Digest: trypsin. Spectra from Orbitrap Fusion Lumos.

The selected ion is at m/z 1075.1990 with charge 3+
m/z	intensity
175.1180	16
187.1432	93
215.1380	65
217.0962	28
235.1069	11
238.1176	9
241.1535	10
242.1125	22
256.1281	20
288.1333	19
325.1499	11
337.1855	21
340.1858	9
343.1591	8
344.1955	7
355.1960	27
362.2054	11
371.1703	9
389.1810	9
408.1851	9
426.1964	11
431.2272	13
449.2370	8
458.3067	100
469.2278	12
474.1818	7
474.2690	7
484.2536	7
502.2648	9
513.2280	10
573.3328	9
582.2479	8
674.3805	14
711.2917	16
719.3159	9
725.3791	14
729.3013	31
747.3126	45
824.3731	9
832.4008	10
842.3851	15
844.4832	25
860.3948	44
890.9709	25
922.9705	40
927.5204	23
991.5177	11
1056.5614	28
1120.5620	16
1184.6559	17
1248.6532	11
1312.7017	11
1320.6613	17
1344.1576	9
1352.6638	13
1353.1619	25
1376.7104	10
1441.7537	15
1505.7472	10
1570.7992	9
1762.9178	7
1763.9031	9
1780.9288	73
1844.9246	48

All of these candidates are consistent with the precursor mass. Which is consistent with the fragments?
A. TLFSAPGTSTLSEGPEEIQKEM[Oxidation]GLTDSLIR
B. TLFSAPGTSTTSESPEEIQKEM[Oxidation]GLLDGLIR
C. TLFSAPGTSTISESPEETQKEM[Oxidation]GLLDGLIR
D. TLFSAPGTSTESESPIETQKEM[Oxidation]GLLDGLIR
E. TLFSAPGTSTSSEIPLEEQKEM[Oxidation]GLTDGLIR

E, i.e. TLFSAPGTSTSSEIPLEEQKEM[Oxidation]GLTDGLIR.

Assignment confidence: very high
Fragment assignments: 175.1180: y1 | 187.1432: a2 | 215.1380: b2 | 217.0962: internal FS-H2O | 235.1069: internal FS | 238.1176: internal SAP-H2O | 256.1281: internal SAP | 340.1858: internal EIP | 343.1591: internal PGTS | 344.1955: b3-H2O | 362.2054: b3 | 431.2272: b4-H2O | 449.2370: b4 | 458.3067: y4 | 469.2278: internal PLEE | 502.2648: b5-H2O | 573.3328: y5 | 674.3805: y6 | 725.3791: internal PLEEQK | 844.4832: y8 | 890.9709: y16-CH4SO^2 | 922.9705: y16^2 | 927.5204: y9-CH4SO | 991.5177: y9 | 1056.5614: y10-CH4SO | 1120.5620: y10 | 1184.6559: y11-CH4SO | 1248.6532: y11 | 1320.6613: y25-CH4SO^2 | 1344.1576: y25-NH3^2 | 1352.6638: y25^2 | 1353.1619: y25^2 isotope | 1376.7104: y12 | 1441.7537: y13-CH4SO | 1505.7472: y13 | 1570.7992: y14-CH4SO | 1780.9288: y16-CH4SO | 1844.9246: y16